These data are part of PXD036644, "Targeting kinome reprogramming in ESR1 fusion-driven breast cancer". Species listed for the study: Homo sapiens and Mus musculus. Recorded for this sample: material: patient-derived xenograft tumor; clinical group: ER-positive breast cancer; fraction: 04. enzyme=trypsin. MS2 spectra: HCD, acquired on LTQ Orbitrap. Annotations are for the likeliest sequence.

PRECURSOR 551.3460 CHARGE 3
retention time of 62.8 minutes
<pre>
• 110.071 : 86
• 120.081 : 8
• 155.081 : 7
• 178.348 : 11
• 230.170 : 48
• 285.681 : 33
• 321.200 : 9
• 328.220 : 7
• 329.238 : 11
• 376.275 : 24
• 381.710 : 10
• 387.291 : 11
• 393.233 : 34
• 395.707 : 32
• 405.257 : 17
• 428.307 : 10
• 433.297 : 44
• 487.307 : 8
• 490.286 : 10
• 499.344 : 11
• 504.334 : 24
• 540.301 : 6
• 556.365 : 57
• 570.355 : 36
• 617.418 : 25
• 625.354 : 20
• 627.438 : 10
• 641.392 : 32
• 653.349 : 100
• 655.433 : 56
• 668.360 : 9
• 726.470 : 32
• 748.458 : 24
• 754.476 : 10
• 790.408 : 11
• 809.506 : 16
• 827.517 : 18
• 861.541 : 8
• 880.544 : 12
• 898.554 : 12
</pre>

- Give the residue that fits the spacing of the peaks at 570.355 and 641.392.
  The gap amounts to 71.037; the matching residue is alanine (A) at residue mass 71.037.

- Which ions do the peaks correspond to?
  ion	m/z
imm H	110.071
b4	556.365
b5	655.433
cleaved tag	230.170
y2	570.355
y2++	285.681
b6	726.470
y3	641.392
y1	376.275
b7	827.517
b7-H2O	809.506
b8	898.554
b8-H2O	880.544
b1	329.238
b3	499.344
b2	428.307
y4	754.476
a5	627.438
y3++	321.200

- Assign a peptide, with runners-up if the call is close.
  (+229.16)-VVAGVATALAH(+57.02)K(+229.16)
Est. probability: 0.90